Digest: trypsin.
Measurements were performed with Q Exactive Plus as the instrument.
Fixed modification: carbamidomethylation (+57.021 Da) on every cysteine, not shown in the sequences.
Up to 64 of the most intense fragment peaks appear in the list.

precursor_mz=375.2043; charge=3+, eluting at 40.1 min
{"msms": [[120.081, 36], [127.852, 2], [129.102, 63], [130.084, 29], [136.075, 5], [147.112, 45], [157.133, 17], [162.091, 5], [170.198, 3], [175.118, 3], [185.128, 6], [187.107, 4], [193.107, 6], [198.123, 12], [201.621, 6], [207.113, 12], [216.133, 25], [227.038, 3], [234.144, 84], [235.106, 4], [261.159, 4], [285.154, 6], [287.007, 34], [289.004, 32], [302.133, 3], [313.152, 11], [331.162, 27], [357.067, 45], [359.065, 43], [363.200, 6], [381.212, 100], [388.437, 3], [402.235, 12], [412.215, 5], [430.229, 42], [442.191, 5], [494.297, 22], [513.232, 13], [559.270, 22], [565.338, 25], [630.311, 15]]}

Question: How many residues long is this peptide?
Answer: Its length is 10 residues.

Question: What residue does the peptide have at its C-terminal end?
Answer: It is lysine (K).

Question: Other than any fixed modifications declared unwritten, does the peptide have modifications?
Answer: No, none to report.

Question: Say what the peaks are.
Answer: Imm-F at 120.081, y1-H2O at 129.102, y1-NH3 at 130.084, y1 at 147.112, int AI-CO at 157.133, int AI at 185.128, b2-H2O at 198.123, int FS-CO at 207.113, b2 at 216.133, y2 at 234.144, int FS at 235.106, int IF at 261.159, int SDV at 302.133, b3-H2O at 313.152, b3 at 331.162, y3-H2O at 363.200, y3 at 381.212, a4 at 402.235, b4-H2O at 412.215, b4 at 430.229, y4 at 494.297, b5 at 559.270, y5 at 565.338, b6 at 630.311

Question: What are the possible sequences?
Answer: KSDVEAIFSK
Posterior probability: 0.99

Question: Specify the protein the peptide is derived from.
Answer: Heterogeneous nuclear ribonucleoprotein C-like 1 (HNRNPCL1, O60812), residues 30 to 39; the same sequence is also encoded elsewhere (other genes: 3).

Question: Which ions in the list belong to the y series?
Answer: y1, y2, y3, y4 and y5.

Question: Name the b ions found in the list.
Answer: b2, b3, b4, b5 and b6.

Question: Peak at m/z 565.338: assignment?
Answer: The m/z 565.338 peak is y5, meaning the last 5 residues (AIFSK), charge 1+.